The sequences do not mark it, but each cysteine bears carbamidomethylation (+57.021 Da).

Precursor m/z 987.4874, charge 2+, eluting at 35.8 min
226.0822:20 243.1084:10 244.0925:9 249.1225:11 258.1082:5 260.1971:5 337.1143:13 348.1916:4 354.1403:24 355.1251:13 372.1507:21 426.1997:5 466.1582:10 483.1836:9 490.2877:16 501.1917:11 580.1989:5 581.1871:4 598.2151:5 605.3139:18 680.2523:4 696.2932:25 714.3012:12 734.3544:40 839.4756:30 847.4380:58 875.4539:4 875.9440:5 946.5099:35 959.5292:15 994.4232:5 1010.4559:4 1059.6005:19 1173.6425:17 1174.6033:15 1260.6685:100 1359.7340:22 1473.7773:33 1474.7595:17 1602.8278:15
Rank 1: ENQENVSNLVIEDTELK [99%]
PTMs: none
Theoretical neutral mass: 1972.9589 Da
Source protein: Adenylyl cyclase-associated protein 1 (CAP1, Q01518)
Residues: 332-348
Organism: Homo sapiens
Neutral mass: 1972.960 Da
Residues whose order the peaks leave open: E1-N2, T14-E15, L16-K17
Annotated peaks: 226.0822 is b2-H2O | 243.1084 is int NQ | 244.0925 is b2 | 258.1082 is int QE | 260.1971 is y2 | 354.1403 is b3-H2O | 355.1251 is b3-NH3 | 372.1507 is b3 | 483.1836 is b4-H2O | 490.2877 is y4 | 501.1917 is b4 | 598.2151 is b5-NH3 | 605.3139 is y5 | 696.2932 is b6-H2O | 714.3012 is b6 | 734.3544 is y6 | 847.4380 is y7 | 946.5099 is y8 | 1010.4559 is b9-H2O | 1059.6005 is y9 | 1173.6425 is y10 | 1260.6685 is y11 | 1359.7340 is y12 | 1473.7773 is y13 | 1602.8278 is y14

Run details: The analysed material came from Homo sapiens. Sample conditions: run type: fraction series; strain: Hep3B; material: cells; health: hepatocellular carcinoma; method: Q Exactive, data-dependent LC-MS/MS; fraction: fraction 18. Peptide fragmentation: HCD.